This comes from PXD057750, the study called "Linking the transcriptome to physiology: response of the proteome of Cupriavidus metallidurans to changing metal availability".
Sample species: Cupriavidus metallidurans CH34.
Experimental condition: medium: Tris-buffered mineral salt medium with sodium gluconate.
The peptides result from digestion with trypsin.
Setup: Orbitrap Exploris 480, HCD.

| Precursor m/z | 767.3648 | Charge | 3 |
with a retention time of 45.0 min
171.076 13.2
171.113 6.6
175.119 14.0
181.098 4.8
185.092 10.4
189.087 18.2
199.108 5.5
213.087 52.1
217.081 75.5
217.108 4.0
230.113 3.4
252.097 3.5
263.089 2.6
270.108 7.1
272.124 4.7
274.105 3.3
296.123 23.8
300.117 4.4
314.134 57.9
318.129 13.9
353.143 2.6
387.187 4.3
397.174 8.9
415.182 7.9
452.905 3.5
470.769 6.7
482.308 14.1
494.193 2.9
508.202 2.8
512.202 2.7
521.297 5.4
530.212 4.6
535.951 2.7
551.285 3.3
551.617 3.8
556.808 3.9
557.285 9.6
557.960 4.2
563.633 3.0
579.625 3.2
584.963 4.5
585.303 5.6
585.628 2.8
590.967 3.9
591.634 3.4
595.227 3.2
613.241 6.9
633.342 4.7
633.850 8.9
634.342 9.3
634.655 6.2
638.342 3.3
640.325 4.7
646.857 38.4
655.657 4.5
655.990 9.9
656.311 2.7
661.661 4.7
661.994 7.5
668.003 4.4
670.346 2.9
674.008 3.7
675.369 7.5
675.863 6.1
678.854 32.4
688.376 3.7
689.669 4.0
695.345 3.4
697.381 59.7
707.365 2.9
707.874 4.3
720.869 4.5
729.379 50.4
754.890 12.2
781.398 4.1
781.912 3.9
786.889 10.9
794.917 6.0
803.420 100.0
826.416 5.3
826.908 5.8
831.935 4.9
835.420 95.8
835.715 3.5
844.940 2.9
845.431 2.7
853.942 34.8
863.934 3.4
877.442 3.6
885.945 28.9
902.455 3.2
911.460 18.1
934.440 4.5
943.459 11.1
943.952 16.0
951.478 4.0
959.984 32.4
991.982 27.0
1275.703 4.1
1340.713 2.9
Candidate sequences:
#1 TDTPDTPDTPM[+15.9949]ATGASSRPPLR: 99%
Chemical formula: C94H154N28O37S | Precursor mass error: -1.1 ppm | Share of listed intensity explained: 73% | Cleavages seen: 13 of 21 | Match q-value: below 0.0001 | Precursor neutral mass: 2299.073 Da
Interpreted peaks: y1+ +R = 175.119, y4+ +PPL = 482.308, y9++ = 470.769, y10++ +T = 521.297, y11++ +A = 556.808, y13++ +PM[+15.9949] = 678.854, y14++ +T = 729.379, y15++ +D = 786.889, y16++ +P = 835.420, y17++ +T = 885.945, y18++ +D = 943.459, y19++ +P = 991.982, y19+++ = 661.661, y20+++ +T = 695.345, b2+ +TD = 217.081, b3+ +T = 318.129, b4+ +P = 415.182, b5+ +D = 530.212, y13-CH4SO++ = 646.857, y13-NH3++ = 670.346, y14-CH4SO++ = 697.381, y14-NH3++ = 720.869, y15-CH4SO++ = 754.890, y16-CH4SO++ = 803.420, y16-H2O++ = 826.416, y16-NH3++ = 826.908, y17-CH4SO++ = 853.942, y18-CH4SO++ = 911.460, y19-CH4SO++ = 959.984, b3-H2O+ = 300.117, b4-H2O+ = 397.174, b5-H2O+ = 512.202, b6-H2O+ = 613.241, a2+ = 189.087, a4+ = 387.187, int(ATG) = 230.113, int(DTP-H2O) = 296.123, int(DTP) = 314.134, y19+++ isotope = 661.994, y18++ isotope = 943.952